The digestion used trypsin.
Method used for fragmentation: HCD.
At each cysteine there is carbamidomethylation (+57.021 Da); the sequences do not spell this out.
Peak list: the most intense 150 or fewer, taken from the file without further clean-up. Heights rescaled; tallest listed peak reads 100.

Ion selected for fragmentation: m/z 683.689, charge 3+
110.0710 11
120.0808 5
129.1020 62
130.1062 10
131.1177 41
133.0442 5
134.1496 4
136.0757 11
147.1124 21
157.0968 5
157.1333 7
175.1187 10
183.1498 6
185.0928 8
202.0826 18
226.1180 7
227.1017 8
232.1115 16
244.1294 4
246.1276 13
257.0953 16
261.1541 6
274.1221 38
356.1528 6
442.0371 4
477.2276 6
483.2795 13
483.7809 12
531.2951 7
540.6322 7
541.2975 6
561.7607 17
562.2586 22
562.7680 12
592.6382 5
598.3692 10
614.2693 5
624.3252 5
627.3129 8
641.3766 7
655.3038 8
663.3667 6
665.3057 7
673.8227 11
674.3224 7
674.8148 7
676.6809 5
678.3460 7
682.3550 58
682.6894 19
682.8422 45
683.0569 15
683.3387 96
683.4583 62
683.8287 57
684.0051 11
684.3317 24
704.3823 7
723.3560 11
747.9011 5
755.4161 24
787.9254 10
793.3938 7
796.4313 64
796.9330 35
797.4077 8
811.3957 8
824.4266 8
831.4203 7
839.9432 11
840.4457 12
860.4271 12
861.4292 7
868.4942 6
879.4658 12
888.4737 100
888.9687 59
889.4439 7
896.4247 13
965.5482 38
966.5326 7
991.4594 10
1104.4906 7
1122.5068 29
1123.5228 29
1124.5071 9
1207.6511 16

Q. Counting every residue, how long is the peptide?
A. 21 residues long.

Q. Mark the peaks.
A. 147.11 (y1 +K) | 641.38 (y6) | 755.42 (y8 +GG) | 868.49 (y9 +L) | 965.55 (y10 +P) | 483.28 (y10 2+) | 1207.65 (y13 +GGQ) | 704.38 (y15 2+ +SL) | 747.90 (y16 2+ +S) | 796.43 (y17 2+ +P) | 839.94 (y18 2+ +S) | 888.47 (y19 2+ +P) | 274.12 (b2 +LC) | 129.10 (y1-H2O) | 787.93 (y17-NH3 2+) | 831.42 (y18-NH3 2+) | 879.47 (y19-H2O 2+) | 246.13 (a2) | 157.10 (internal-PS-CO) | 185.09 (internal-PS) | 226.12 (internal-QP) | 133.04 (imm(C(cam))) | 130.11 (y1-H2O 13C) | 483.78 (y10 2+ 13C) | 796.93 (y17 2+ 13C) | 840.45 (y18 2+ 13C) | 888.97 (y19 2+ 13C)

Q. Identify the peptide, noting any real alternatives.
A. LCPSPSSLGGQPLGGPGSRPK
Certainty: very strong, 99%
Could also be: none

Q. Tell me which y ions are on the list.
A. y1, y6, y8, y9, y10, y13, y15, y16, y17, y18 and y19.

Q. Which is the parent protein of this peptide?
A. Voltage-dependent T-type calcium channel subunit alpha (Cacna1g, Q5SUF7, Mus musculus), residues 2287 to 2307.